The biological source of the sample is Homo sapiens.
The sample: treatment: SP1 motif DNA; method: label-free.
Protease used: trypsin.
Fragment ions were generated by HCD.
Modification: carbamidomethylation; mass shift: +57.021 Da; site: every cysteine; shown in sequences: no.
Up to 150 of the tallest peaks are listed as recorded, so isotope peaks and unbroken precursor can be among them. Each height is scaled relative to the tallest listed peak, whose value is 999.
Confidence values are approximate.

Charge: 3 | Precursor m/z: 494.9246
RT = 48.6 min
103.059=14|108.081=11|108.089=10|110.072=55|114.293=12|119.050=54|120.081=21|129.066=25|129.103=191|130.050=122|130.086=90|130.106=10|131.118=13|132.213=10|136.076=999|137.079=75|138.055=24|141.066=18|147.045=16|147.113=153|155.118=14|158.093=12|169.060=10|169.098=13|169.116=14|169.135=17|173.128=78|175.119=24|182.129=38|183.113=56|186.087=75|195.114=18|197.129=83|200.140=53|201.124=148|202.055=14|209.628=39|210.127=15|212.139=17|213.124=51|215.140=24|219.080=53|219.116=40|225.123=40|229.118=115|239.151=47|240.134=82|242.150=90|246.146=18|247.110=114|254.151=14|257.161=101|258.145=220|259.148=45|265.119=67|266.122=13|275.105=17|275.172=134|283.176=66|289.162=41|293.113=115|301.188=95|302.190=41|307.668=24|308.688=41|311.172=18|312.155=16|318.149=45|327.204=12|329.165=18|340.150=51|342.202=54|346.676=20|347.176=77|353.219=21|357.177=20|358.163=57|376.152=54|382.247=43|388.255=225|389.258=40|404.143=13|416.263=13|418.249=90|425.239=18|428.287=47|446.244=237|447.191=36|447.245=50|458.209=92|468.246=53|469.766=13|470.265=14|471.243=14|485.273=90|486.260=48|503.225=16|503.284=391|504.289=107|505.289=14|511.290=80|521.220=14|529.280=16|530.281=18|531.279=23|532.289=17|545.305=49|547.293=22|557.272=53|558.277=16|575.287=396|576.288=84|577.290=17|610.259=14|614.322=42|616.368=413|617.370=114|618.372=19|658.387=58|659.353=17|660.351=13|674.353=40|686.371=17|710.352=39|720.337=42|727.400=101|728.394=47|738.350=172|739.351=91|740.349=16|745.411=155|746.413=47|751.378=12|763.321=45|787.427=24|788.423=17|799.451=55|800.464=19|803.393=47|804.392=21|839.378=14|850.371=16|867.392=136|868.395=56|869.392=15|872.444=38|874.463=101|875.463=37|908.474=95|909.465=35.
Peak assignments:
| m/z | ion |
|---|---|
| 147.113 | y1+ |
| 275.172 | y2+ |
| 388.255 | y3+ |
| 503.284 | y4+ |
| 616.368 | y5+ |
| 308.688 | y5++ |
| 745.411 | y6+ |
| 908.474 | y7+ |
| 200.140 | b2+ |
| 347.176 | b3+ |
| 446.244 | b4+ |
| 575.287 | b5+ |
| 738.350 | b6+ |
| 867.392 | b7+ |
| 129.103 | y1-H2O+ |
| 130.086 | y1-NH3+ |
| 257.161 | y2-H2O+ |
| 258.145 | y2-NH3+ |
| 485.273 | y4-H2O+ |
| 486.260 | y4-NH3+ |
| 727.400 | y6-H2O+ |
| 182.129 | b2-H2O+ |
| 183.113 | b2-NH3+ |
| 283.176 | b3-CH4SO+ |
| 329.165 | b3-H2O+ |
| 382.247 | b4-CH4SO+ |
| 511.290 | b5-CH4SO+ |
| 557.272 | b5-H2O+ |
| 674.353 | b6-CH4SO+ |
| 720.337 | b6-H2O+ |
| 803.393 | b7-CH4SO+ |
| 850.371 | b7-NH3+ |
| 418.249 | a4+ |
| 547.293 | a5+ |
| 710.352 | a6+ |
| 201.124 | int. VE-CO |
| 219.080 | int. AM[Oxidation] |
| 219.116 | int. M[Oxidation]V-CO |
| 229.118 | int. VE |
| 242.150 | int. LQ |
| 247.110 | int. M[Oxidation]V |
| 265.119 | int. EY-CO |
| 275.105 | int. EY-H2O |
| 293.113 | int. EY |
| 318.149 | int. AM[Oxidation]V |
| 340.150 | int. EID-H2O |
| 342.202 | int. IDL |
| 357.177 | int. DLQ |
| 358.163 | int. EID |
| 376.152 | int. M[Oxidation]VE |
| 447.191 | int. AM[Oxidation]VE |
| 470.265 | int. IDLQ |
| 471.243 | int. EIDL |
| 136.076 | imm(Y) |
| 130.106 | y1-H2O+ isotope |
| 137.079 | imm(Y) isotope |
| 259.148 | y2-NH3+ isotope |
| 266.122 | int. EY-CO isotope |
| 389.258 | y3+ isotope |
| 447.245 | b4+ isotope |
| 504.289 | y4+ isotope |
| 505.289 | y4+ 2nd isotope |
| 558.277 | b5-H2O+ isotope |
| 576.288 | b5+ isotope |
| 577.290 | b5+ 2nd isotope |
| 617.370 | y5+ isotope |
| 618.372 | y5+ 2nd isotope |
| 739.351 | b6+ isotope |
| 740.349 | b6+ 2nd isotope |
| 746.413 | y6+ isotope |
| 804.392 | b7-CH4SO+ isotope |
| 868.395 | b7+ isotope |
| 869.392 | b7+ 2nd isotope |
Call: KAM[Oxidation]VEYEIDLQK
Assignment confidence: 0.99
PTMs: oxidation on M3
Elemental formula: C65H107N15O22S
Calculated mass: 1481.7436 Da
Precursor error: +5.7 ppm
Intensity explained: 75%
Cleavages seen: 10 of 11
Measured neutral mass: 1481.752 Da
Residues the ladder does not order: K1-A2